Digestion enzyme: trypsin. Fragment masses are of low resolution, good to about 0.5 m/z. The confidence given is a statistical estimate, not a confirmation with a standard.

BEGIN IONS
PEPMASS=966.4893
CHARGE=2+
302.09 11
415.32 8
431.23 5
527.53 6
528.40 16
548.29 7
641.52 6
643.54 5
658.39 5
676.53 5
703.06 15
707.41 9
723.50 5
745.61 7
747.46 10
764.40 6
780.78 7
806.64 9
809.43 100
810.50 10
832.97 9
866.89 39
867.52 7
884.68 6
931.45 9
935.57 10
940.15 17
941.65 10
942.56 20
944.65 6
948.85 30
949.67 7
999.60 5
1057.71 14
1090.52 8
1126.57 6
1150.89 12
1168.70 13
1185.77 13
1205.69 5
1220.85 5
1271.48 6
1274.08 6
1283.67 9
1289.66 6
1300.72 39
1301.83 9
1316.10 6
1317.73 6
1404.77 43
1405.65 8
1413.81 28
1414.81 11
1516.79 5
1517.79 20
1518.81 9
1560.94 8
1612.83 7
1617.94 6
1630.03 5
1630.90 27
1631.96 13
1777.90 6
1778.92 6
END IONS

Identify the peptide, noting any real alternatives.
AQDGFLDQDK[+8.0142]YDIIFK[+8.0142]
How sure: confident, 99%
Not ruled out: none

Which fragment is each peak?
415.32: y3, 528.40: y4, 643.54: y5, 806.64: y6, 942.56: y7, 1057.71: y8, 1185.77: y9, 1300.72: y10, 1413.81: y11, 707.41: y11^2+, 1560.94: y12, 1617.94: y13, 809.43: y13^2+, 866.89: y14^2+, 931.45: y15^2+, 747.46: b7, 1126.57: b10, 1289.66: b11, 1404.77: b12, 703.06: b12^2+, 1517.79: b13, 1630.90: b14, 1777.90: b15, 1168.70: y9-17, 1283.67: y10-17, 1612.83: b14-18, 1301.83: y10 M+1, 1405.65: b12 M+1, 1414.81: y11 M+1, 1518.81: b13 M+1, 1631.96: b14 M+1, 1778.92: b15 M+1

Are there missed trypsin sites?
None present.